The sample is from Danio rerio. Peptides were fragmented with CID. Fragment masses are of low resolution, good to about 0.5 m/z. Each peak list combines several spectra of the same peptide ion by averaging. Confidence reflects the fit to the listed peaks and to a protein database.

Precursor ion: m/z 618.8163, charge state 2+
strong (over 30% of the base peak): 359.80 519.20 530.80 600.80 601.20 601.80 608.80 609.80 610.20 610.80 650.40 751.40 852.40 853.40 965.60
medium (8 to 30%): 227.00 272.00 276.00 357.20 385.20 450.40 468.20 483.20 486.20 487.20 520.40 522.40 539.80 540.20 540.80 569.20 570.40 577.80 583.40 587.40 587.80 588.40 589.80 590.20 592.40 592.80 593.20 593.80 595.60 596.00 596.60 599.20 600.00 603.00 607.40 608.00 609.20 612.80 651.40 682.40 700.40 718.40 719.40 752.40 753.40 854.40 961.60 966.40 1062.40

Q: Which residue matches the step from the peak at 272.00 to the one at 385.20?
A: gap=113.20; residue=leucine or isoleucine (L/I); residue mass=113.08

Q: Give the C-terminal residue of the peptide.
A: R, that is, arginine.

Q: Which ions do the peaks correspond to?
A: 272.00 [b_3], 276.00 [y_2], 357.20 [a_4], 385.20 [b_4], 486.20 [b_5], 519.20 [y_4], 539.80 [y_9 2+], 587.40 [b_6], 610.20 [p-H2O 2+], 650.40 [y_5], 651.40 [y_5 isotope], 700.40 [b_7-H2O], 718.40 [b_7], 751.40 [y_6], 752.40 [y_6 isotope], 852.40 [y_7], 853.40 [y_7 isotope], 961.60 [b_9], 965.60 [y_8], 966.40 [y_8 isotope], 1062.40 [b_10]

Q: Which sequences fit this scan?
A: SAILTTMNETR (confidence 99%)

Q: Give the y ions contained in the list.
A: y2, y4, y5, y6, y7, y8 and y9.